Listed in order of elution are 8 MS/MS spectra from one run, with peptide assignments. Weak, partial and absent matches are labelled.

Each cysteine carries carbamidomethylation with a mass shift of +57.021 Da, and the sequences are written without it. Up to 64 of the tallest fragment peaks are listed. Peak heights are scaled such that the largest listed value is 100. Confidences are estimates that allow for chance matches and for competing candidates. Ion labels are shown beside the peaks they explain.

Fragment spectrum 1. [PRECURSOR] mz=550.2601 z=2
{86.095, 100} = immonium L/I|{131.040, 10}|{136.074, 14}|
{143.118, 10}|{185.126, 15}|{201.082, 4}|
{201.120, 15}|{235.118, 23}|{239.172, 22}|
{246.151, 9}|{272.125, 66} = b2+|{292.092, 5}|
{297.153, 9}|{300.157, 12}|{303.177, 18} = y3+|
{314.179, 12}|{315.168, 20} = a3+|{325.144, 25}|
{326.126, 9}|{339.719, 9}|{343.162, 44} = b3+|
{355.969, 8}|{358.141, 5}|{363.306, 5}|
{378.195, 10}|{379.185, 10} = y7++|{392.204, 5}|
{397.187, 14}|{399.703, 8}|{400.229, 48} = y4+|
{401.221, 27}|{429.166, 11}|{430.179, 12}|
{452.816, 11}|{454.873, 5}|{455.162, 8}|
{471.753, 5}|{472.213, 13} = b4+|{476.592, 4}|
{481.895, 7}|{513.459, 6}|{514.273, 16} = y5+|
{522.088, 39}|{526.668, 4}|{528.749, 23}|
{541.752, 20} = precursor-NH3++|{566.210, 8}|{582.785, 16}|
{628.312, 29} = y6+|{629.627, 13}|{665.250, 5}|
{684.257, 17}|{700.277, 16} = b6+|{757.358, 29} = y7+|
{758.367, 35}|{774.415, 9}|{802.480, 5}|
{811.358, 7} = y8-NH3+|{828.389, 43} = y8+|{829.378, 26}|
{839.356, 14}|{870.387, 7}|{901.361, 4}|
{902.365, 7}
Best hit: [Carbamyl]-DLAENNPGAR
Confidence in the match: good
PTMs: carbamylation on the N-terminus
Formula: C43H70N16O18
Monoisotopic mass: 1098.5054 Da
Intensity explained: 45%
Measured neutral mass: 1098.506 Da

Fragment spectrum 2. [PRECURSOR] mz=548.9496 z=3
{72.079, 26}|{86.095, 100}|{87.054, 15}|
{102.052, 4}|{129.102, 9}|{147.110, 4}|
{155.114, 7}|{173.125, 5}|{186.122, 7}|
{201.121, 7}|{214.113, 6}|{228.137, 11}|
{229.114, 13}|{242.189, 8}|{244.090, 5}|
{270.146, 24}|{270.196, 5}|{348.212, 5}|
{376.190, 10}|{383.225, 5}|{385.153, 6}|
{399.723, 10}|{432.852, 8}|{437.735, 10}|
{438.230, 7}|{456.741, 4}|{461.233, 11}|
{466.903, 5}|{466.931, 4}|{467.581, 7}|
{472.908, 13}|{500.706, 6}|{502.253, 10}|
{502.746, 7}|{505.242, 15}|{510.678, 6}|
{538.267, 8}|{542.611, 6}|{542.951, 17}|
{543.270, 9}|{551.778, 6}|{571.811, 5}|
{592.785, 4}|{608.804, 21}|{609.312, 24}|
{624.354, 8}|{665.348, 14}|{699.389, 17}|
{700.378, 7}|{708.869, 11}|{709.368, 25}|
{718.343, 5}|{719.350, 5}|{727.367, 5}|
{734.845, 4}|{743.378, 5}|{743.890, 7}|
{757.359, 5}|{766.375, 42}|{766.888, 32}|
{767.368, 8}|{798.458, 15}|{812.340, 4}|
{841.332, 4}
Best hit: unassigned
Measured neutral mass: 1643.827 Da

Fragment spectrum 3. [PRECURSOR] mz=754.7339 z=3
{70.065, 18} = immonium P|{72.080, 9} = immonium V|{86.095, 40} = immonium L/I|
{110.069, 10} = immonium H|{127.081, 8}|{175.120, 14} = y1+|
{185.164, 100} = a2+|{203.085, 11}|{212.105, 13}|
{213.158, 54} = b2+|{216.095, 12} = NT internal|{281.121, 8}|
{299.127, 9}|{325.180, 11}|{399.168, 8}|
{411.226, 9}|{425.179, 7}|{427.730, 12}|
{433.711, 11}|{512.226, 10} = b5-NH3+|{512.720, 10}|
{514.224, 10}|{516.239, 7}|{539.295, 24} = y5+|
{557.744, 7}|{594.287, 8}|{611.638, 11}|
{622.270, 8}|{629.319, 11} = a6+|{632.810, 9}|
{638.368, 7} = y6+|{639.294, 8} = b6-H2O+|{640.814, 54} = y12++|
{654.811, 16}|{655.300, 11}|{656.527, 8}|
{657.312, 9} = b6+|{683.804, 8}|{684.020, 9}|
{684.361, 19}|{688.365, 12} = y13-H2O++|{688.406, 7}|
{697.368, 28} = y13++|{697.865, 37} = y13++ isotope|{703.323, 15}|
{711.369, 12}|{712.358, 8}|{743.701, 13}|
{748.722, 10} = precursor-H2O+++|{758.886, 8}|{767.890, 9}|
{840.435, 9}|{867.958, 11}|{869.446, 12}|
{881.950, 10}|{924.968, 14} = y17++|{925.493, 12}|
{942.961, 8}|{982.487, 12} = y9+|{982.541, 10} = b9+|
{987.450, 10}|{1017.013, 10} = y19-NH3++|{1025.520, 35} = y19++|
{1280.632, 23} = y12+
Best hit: LVSNS[Formyl]QVILPNSENTVGGHLR
Confidence in the match: speculative
Measured neutral mass: 2261.180 Da

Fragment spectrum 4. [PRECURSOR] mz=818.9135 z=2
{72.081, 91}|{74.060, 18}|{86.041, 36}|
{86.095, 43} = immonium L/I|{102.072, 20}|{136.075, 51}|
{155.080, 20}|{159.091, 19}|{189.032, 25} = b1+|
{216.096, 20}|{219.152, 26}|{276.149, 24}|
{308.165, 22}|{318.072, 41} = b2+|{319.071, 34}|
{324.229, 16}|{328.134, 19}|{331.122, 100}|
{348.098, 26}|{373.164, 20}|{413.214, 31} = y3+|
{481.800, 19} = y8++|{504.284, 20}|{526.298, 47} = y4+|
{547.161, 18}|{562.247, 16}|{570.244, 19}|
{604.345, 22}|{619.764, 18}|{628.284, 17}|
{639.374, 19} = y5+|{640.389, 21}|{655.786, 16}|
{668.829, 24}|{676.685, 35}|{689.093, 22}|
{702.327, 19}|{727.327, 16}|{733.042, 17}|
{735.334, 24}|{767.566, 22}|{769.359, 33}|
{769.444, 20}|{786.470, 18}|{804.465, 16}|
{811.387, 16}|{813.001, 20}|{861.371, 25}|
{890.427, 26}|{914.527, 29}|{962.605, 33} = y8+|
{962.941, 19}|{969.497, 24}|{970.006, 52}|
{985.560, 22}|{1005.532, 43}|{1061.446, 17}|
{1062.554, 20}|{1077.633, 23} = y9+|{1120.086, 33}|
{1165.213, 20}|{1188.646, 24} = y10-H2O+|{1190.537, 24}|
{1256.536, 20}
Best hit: [Formyl]-CELEDPLILIHEK
Confidence in the match: good
PTMs: formylation on the N-terminus
Formula: C72H117N17O24S
Monoisotopic mass: 1635.8178 Da
Intensity explained: 18%
Measured neutral mass: 1635.812 Da

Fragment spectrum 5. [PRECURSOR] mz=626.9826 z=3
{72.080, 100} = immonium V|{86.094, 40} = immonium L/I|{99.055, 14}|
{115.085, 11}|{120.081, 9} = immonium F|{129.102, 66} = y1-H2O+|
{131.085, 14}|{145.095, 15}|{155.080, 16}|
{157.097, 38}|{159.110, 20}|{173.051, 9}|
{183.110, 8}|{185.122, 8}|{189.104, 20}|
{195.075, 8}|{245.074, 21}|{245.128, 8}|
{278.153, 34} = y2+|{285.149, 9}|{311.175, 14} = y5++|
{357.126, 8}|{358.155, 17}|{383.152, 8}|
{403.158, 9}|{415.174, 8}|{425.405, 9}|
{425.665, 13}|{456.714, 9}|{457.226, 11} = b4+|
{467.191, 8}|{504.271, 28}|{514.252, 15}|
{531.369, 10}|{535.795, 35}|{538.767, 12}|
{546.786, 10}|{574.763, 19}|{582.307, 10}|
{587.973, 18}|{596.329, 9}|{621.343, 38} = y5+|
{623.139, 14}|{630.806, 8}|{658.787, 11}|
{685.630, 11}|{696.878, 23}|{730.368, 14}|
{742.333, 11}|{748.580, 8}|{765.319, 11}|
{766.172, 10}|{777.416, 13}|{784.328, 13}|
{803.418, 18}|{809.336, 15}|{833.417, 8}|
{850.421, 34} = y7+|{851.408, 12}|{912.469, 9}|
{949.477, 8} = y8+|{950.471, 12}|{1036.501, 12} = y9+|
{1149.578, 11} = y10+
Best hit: VDELLCISVNDPFVMK
Confidence in the match: good
PTMs: only the fixed ones
Formula: C83H135N19O26S2
Monoisotopic mass: 1877.9267 Da
Intensity explained: 35%
Measured neutral mass: 1877.926 Da
Peptide ends: one end was not made by the enzyme

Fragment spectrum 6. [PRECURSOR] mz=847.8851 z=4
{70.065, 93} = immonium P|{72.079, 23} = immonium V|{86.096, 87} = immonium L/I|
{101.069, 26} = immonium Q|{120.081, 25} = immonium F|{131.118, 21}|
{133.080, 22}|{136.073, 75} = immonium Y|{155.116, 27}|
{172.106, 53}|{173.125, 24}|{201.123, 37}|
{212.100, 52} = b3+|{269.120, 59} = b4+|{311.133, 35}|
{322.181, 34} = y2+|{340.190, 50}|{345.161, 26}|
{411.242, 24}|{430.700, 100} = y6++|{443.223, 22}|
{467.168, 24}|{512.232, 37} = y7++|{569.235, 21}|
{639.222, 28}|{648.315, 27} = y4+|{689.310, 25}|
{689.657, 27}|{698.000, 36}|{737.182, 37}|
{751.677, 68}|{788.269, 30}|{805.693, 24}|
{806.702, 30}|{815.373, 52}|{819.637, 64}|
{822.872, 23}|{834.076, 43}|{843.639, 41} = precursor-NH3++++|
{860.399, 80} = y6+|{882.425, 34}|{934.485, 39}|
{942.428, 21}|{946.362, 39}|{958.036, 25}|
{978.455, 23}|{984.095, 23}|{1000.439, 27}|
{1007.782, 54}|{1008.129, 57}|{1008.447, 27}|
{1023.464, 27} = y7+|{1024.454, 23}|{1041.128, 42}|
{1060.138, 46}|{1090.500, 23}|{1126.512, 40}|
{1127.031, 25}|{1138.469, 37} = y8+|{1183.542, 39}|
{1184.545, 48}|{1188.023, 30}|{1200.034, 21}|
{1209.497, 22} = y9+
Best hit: GGPGVASILAIGTANPDNFFNQADYPDYYFR with a calcium ion in place of two protons (+37.947 Da); the site is not settled
Confidence in the match: tentative
Measured neutral mass: 3387.511 Da

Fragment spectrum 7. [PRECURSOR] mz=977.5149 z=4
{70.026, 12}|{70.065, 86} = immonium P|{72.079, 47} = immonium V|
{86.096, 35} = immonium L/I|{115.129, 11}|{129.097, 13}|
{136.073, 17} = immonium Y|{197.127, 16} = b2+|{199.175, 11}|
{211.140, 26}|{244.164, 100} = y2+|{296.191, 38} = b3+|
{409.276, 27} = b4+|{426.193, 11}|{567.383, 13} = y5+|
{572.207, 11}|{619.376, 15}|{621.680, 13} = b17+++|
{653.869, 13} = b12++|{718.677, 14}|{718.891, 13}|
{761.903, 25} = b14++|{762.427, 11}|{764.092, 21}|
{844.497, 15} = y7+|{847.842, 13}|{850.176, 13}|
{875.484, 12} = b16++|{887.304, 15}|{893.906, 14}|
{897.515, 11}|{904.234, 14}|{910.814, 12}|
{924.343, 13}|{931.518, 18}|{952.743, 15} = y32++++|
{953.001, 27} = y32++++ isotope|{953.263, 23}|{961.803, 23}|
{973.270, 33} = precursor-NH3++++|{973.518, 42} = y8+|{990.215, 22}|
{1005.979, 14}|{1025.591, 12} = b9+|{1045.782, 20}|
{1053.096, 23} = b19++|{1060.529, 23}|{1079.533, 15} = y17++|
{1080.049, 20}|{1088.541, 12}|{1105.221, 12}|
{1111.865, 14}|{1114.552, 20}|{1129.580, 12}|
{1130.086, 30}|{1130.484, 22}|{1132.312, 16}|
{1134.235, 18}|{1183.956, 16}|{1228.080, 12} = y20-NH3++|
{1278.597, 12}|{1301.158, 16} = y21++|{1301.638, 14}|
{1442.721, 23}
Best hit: VPVLVHHDKPLAESQVILEYIDETWENYPILPK + a sodium ion in place of a proton (+21.982 Da) (site open)
Confidence in the match: tentative
Measured neutral mass: 3906.030 Da

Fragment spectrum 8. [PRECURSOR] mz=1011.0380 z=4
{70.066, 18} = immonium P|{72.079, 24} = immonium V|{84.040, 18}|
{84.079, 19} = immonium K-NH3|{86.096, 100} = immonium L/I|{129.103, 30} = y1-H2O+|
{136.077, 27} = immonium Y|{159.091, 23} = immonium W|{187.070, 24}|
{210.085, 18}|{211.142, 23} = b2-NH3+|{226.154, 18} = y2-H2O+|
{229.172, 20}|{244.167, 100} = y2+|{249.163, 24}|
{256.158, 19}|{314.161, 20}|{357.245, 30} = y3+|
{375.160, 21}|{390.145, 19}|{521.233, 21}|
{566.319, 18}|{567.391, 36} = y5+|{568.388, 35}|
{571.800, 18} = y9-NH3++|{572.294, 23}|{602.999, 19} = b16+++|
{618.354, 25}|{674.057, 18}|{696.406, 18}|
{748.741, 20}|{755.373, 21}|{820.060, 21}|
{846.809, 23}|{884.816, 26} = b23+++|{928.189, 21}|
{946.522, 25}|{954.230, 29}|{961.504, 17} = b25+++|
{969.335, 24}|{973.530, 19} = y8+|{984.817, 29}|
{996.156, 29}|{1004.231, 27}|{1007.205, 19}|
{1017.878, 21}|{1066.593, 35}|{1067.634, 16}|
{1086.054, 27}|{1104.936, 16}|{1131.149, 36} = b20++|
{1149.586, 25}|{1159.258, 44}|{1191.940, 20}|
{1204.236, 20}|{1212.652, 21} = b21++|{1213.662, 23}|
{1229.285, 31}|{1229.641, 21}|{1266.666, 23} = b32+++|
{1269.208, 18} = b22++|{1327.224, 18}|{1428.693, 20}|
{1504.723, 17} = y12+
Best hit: KVPVLVHHDKPLAES[Formyl]QVILEYIDETWENYPILPK
Confidence in the match: speculative
Close rivals: K[Formyl]VPVLVHHDKPLAESQVILEYIDETWENYPILPK [speculative]; KVPVLVHHDK[Formyl]PLAESQVILEYIDETWENYPILPK [speculative]
Measured neutral mass: 4040.123 Da

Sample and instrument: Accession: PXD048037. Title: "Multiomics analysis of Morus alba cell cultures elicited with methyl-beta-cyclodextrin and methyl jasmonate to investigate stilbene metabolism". The analysed material came from Morus alba. The sample: material: suspension culture cells; extract: total protein, phenol extraction, tryptic digest; time: 72 h. Proteins were cut into peptides with trypsin. Instrument: 6550 iFunnel Q-TOF LC/MS (fragmentation by CID).